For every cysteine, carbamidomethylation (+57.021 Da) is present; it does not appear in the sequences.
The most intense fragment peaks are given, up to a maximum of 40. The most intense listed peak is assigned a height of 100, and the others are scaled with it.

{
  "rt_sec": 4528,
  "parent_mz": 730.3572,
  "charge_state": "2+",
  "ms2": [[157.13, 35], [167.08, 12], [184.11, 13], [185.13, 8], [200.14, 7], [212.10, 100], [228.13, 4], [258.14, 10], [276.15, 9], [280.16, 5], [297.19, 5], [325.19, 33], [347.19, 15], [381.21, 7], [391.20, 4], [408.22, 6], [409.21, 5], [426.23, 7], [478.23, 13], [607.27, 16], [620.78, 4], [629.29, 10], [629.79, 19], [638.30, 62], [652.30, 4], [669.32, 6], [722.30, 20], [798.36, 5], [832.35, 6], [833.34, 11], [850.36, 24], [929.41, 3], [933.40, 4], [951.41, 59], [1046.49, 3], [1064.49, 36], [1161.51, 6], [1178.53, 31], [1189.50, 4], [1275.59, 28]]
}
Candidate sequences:
- AIPNLTQDEMAEK [0.99]
PTMs: none
Calculated monoisotopic mass: 1458.7024 Da
Precursor error: -1.8 ppm
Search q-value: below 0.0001
From protein: 2-isopropylmalate synthase (leuA, Q5LWC0)
Species: Ruegeria pomeroyi
Fragment ions: 157.13 (a2+); 184.11 (internal PN-CO); 185.13 (b2+); 200.14 (internal NL-CO); 212.10 (internal PN); 228.13 (internal NL); 258.14 (y2-H2O+); 276.15 (y2+); 325.19 (internal IPN); 347.19 (y3+); 426.23 (internal PNLT); 478.23 (y4+); 607.27 (y5+); 629.29 (y11-H2O++); 629.79 (y11-NH3++); 638.30 (y11++); 669.32 (internal PNLTQD); 722.30 (y6+); 832.35 (y7-H2O+); 833.34 (y7-NH3+); 850.36 (y7+); 933.40 (y8-H2O+); 951.41 (y8+); 1046.49 (y9-H2O+); 1064.49 (y9+); 1161.51 (y10-NH3+); 1178.53 (y10+); 1275.59 (y11+)

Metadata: The study covers Alteromonas macleodii and Ruegeria pomeroyi DSS-3. Conditions of this sample: strain: DSS-3; material: cells; medium: acetate. For digestion, trypsin was used. Note that the instrument was Orbitrap Fusion.